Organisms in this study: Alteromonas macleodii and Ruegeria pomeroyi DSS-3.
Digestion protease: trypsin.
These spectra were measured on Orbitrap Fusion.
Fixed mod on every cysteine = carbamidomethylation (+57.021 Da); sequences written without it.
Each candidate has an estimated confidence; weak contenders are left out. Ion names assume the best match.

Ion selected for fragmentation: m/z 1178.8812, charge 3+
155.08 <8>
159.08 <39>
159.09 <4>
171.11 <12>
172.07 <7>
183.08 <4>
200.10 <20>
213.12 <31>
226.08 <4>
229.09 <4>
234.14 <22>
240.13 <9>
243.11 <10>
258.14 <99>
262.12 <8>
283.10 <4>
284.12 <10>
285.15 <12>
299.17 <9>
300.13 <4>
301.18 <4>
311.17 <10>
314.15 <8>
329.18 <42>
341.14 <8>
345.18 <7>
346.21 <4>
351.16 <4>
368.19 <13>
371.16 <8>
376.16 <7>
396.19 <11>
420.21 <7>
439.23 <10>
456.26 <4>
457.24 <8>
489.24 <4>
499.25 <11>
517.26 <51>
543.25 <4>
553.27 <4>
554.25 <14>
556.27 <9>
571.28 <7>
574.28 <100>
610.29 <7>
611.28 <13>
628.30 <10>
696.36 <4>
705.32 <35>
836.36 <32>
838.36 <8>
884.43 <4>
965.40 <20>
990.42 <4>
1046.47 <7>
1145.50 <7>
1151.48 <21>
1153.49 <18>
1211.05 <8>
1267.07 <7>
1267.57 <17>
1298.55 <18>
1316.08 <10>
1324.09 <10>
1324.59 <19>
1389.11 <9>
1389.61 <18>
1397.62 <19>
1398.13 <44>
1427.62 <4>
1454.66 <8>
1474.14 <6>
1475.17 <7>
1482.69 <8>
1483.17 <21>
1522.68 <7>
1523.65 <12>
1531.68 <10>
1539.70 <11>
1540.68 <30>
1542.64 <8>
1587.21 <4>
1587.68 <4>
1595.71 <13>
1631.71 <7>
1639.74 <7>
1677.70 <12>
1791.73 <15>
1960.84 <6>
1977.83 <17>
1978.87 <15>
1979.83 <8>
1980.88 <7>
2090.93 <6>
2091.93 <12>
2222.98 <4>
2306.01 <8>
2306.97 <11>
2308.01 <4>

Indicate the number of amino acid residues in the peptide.
Its length is 31 residues.

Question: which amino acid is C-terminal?
The residue is lysine (K).

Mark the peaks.
int GP = 155.08 | b2 = 159.08 | imm(W) = 159.09 | int AV = 171.11 | int NG = 172.07 | int AQ = 200.10 | int NN = 229.09 | y2 = 234.14 | b3-H2O = 240.13 | int QN = 243.11 | b3 = 258.14 | int FN = 262.12 | int PGE = 284.12 | int NGI = 285.15 | int VAQ = 299.17 | int QNG = 300.13 | a4 = 301.18 | b4-H2O = 311.17 | int AQN = 314.15 | b4 = 329.18 | int GPGE = 341.14 | y3-H2O = 345.18 | int FNN = 376.16 | y4 = 420.21 | b5-H2O = 439.23 | b5 = 457.24 | int IFNN = 489.24 | y5-H2O = 499.25 | y5 = 517.26 | b6-H2O = 553.27 | b6-NH3 = 554.25 | y6-H2O = 556.27 | b6 = 571.28 | y6 = 574.28 | b7-H2O = 610.29 | b7 = 628.30 | y7 = 705.32 | y8 = 836.36 | y9 = 965.40 | y10 = 1151.48 | y21^2 = 1267.07 | y21^2 iso1 = 1267.57 | y11 = 1298.55 | y22^2 = 1324.09 | y22^2 iso1 = 1324.59 | y23-NH3^2 = 1389.11 | y23-NH3^2 iso1 = 1389.61 | y23^2 = 1397.62 | y23^2 iso1 = 1398.13 | y25^2 = 1482.69 | y26^2 = 1539.70 | y14 = 1677.70 | y16 = 1977.83 | y19 = 2306.01

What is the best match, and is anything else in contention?
SAVAQNGIFNNISQLWNHNQFWEMMGPGESK - 99%